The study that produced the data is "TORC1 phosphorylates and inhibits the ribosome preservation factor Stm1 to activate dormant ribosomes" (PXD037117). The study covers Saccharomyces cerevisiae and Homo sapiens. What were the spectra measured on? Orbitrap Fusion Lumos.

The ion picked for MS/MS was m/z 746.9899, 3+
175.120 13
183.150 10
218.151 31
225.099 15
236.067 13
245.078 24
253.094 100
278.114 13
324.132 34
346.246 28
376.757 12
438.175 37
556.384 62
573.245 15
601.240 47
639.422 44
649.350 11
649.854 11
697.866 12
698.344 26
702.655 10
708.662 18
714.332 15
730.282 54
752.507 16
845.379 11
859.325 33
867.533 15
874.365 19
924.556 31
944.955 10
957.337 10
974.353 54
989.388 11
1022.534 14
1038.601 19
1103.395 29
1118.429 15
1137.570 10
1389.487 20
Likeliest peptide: DHANYEEDENGDIT[+79.9663]PIKAK
Conf.: 0.99
Mods: phosphorylation on T14 | Intensity explained: 79% | Cleavages seen: 13 of 18
Marked peaks: 218.151 [y2]; 346.246 [y3]; 556.384 [y5]; 1022.534 [y9]; 253.094 [b2]; 324.132 [b3]; 438.175 [b4]; 601.240 [b5]; 730.282 [b6]; 859.325 [b7]; 974.353 [b8]; 1103.395 [b9]; 1389.487 [b12]; 639.422 [y6-H3PO4]; 752.507 [y7-H3PO4]; 376.757 [y7-H3PO4++]; 867.533 [y8-H3PO4]; 924.556 [y9-H3PO4]; 1038.601 [y10-H3PO4]; 944.955 [y17-H3PO4++]; 225.099 [a2]; 573.245 [a5]; 714.332 [prec-H3PO4+++]; 245.078 [internal ED]; 278.114 [internal NY]